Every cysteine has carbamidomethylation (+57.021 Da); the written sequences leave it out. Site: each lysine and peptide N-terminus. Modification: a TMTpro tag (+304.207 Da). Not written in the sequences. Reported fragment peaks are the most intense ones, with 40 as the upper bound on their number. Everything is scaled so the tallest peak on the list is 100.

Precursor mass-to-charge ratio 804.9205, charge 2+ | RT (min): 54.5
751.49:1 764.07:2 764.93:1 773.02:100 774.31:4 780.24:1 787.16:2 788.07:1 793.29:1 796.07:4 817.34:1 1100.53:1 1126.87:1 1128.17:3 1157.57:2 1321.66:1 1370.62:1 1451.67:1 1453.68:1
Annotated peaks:
1157.57 y11
1321.66 b10
774.31 b5-H2O
796.07 precursor-H2O++
Putative peptide: M[Oxidation]GPSVGSQQELR (90%)
Modifications: oxidation on M1; Monoisotopic mass: 1607.8262 Da; Protein match: Mitotic checkpoint serine/threonine-protein kinase BUB1 (BUB1, O43683); Species: Homo sapiens; Precursor neutral mass: 1607.826 Da; Order not shown by the fragments: G2-E10, L11-R12

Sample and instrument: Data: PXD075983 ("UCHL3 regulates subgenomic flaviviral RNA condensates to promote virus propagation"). The sample under study is from Homo sapiens. The sample: strain: HEK293; material: streptavidin pulldown of cell lysate; extract: biotinylated proteins (BASU proximity labelling, streptavidin enrichment); mixed conditions: ZIKV sfRNA-BoxB or control RNA motif, Zika virus or mock infection. Digestion of the proteins employed trypsin. Spectra were acquired by CID fragmentation; the instrument was Q Exactive HF. Fragment masses are of low resolution, good to about 0.5 m/z.